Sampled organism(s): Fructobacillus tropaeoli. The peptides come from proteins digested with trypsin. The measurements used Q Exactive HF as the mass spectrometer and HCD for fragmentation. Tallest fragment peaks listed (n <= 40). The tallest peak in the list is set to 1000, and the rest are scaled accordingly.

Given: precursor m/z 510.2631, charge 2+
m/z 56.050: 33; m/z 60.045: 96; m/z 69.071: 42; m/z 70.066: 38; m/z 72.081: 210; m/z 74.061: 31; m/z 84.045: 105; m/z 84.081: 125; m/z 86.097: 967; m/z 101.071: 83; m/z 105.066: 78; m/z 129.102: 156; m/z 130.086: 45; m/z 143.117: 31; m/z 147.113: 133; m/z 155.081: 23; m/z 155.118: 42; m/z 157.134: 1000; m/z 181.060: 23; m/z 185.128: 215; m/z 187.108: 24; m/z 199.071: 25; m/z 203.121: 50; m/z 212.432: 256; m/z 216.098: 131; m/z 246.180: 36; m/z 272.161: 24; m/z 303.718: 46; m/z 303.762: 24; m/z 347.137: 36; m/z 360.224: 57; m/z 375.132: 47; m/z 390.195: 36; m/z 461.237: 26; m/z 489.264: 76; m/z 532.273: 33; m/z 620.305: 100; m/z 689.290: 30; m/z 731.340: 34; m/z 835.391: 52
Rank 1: AISQMENVK
Certainty: confident, 99%
Mods: none | Monoisotopic mass: 1018.5117 Da | Matched intensity: 81% | Measured neutral mass: 1018.512 Da | Residues the ladder does not order: A1-I2
Assigned peaks: Imm-S (60.045); Imm-V (72.081); Imm-E-H2O (84.045); Imm-K-NH3 (84.081); Imm-L/I (86.097); Imm-Q (101.071); y_1-H2O (129.102); y_1-NH3 (130.086); y_1 (147.113); a_2 (157.134); b_2 (185.128); SQ internal (216.098); y_2 (246.180); b_3 (272.161); SQM internal (347.137); y_3 (360.224); MEN internal (375.132); y_4 (489.264); y_5 (620.305); y_6-NH3 (731.340); y_7 (835.391)